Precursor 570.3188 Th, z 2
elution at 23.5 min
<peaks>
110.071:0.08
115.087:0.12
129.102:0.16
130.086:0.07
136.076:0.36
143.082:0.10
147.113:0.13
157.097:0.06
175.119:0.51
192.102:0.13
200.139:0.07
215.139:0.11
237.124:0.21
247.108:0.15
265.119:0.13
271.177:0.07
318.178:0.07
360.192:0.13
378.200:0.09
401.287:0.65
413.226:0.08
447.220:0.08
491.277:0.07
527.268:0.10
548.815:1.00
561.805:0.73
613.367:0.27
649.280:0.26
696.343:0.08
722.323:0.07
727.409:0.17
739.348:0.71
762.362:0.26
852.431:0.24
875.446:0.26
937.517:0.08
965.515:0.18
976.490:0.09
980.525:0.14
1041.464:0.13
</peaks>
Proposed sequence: [+43.0058]-VNRNPDLIR
Estimated probability: 0.85
Next best: something unlisted [0.15]
Modified residues: carbamylation on the N-terminus
Molecular formula: C47H82N18O15
Error: +2.1 ppm
Share of listed intensity explained: 50%
Bonds covered: 6 of 8
Observed mass: 1138.623 Da
Annotation:
y1: 175.119
y3: 401.287
y5: 613.367
y6: 727.409
b1: 143.082
b3: 413.226
b4: 527.268
b6: 739.348
b7: 852.431
b8: 965.515
y2-NH3: 271.177
y8-NH3: 980.525
b6-NH3: 722.323
a1: 115.087
a8: 937.517
precursor-NH3^2+: 561.805

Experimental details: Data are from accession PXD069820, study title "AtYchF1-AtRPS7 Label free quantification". Origin (species): Arabidopsis thaliana. Sample conditions: material: whole seedlings; time: 11 days old. The proteins were cleaved with trypsin. Spectra from Orbitrap Fusion Lumos, fragmentation method HCD.